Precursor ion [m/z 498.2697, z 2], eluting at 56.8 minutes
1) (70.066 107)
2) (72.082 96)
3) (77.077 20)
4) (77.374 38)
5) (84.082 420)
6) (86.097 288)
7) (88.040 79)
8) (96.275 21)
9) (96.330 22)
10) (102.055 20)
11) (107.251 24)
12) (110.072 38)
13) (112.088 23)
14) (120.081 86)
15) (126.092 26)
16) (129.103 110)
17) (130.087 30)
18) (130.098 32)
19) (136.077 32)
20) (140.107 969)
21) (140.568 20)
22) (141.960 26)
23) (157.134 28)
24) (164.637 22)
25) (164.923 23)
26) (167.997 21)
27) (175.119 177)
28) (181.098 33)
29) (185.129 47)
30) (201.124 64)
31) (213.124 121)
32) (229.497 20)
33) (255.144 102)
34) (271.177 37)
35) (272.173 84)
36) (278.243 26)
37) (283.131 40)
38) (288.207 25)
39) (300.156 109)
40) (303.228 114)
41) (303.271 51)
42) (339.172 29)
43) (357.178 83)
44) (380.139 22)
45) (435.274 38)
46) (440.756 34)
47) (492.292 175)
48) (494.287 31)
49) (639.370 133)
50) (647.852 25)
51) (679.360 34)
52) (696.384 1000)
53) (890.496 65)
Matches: {"DK[+56.0262]GFGFIR": "probable"}
Monoisotopic mass: 994.5236 Da
Precursor error: +1.2 ppm
Share of listed intensity explained: 45%
Cleavages seen: 7 of 7
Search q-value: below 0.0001
Taxon: Homo sapiens
Order taken from the database: none
Annotated peaks: 86.10 is immonium L/I | 88.04 is a1 | 112.09 is immonium R-NH3 | 120.08 is immonium F | 175.12 is y1 | 271.18 is y2-NH3 | 283.13 is b2-NH3 | 288.21 is y2 | 300.16 is b2 | 339.17 is b3-H2O | 357.18 is b3 | 435.27 is y3 | 440.76 is y7^2 | 492.29 is y4 | 639.37 is y5 | 679.36 is y6-NH3 | 696.38 is y6

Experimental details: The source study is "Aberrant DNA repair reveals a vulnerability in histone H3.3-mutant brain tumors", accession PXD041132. Taxon: Homo sapiens. Sample details: strain: U2OS; material: cells (histone gel bands from total extract). Protease for the digest: trypsin. Peptides were fragmented with HCD and the spectra were recorded on Q Exactive HF.